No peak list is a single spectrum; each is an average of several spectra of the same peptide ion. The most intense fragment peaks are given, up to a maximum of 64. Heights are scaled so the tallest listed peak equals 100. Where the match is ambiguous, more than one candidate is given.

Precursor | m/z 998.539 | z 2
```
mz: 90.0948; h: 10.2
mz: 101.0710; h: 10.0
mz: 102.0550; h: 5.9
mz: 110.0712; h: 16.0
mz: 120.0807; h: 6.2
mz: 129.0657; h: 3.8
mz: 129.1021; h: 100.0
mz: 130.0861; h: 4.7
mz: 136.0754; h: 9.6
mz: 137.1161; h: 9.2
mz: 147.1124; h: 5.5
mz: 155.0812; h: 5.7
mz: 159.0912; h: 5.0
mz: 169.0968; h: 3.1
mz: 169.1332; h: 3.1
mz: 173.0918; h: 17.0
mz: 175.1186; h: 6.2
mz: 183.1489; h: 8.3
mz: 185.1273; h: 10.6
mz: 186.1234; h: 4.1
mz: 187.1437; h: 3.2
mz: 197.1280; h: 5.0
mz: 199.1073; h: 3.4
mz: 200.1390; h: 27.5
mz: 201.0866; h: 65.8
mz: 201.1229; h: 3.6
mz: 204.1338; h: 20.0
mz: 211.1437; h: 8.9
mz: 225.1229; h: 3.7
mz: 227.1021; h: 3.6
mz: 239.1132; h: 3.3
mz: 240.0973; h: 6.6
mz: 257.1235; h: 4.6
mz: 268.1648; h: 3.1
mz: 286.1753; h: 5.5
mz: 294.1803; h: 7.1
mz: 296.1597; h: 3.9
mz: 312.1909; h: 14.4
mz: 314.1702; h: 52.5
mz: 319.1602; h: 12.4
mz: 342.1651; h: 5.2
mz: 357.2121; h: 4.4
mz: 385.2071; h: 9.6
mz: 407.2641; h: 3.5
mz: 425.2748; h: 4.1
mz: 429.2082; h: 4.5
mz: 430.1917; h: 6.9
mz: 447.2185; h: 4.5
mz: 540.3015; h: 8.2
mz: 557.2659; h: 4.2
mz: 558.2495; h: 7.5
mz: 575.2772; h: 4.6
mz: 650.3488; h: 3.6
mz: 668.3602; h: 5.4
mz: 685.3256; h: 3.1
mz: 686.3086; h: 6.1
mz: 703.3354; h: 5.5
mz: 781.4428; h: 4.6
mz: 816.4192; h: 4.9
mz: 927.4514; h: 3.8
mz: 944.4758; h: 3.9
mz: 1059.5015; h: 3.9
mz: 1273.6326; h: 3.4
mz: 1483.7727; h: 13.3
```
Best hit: AELAKPLTLDQLQQQN(deam)GK
Estimated confidence: confident, 99%
Mods: deamidation on N16; Molecular formula: C86H146N24O30; Theoretical neutral mass: 1995.0637 Da; Explained intensity: 78%; Bond coverage: 14 of 17; Protein: Thiosulfate sulfurtransferase YnjE (ynjE, P78067); Location: 24-41; Residues the ladder does not order: A1-E2, P6-L7, T8-L9
Annotation: 129.1021 [y1-H2O], 201.0866 [b2], 314.1702 [b3], 200.1390 [AK internal], 204.1338 [y2], 173.0918 [a2], 312.1909 [PLT internal], 1483.7727 [y13], 319.1602 [y3], 185.1273 [LA internal], 101.0710 [Q immonium], 385.2071 [b4], 211.1437 [PL internal], 183.1489 [PL-CO internal], 540.3015 [PLTLD internal], 558.2495 [y5-NH3], 294.1803 [PLT-H2O internal], 430.1917 [y4-NH3], 686.3086 [y6-NH3], 102.0550 [E immonium], 286.1753 [a3], 147.1124 [y1], 703.3354 [y6], 668.3602 [PLTLDQ internal], 816.4192 [y7], 130.0861 [y1-NH3], 257.1235 [QQ internal], 575.2772 [y5], 429.2082 [y4-H2O], 447.2185 [y4], 357.2121 [a4], 425.2748 [PLTL internal], 186.1234 [y2-H2O], 296.1597 [b3-H2O], 1059.5015 [y9], 944.4758 [y8], 927.4514 [y8-NH3], 1273.6326 [y11]

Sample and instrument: organism=Escherichia coli. The experiment used HCD for fragmentation.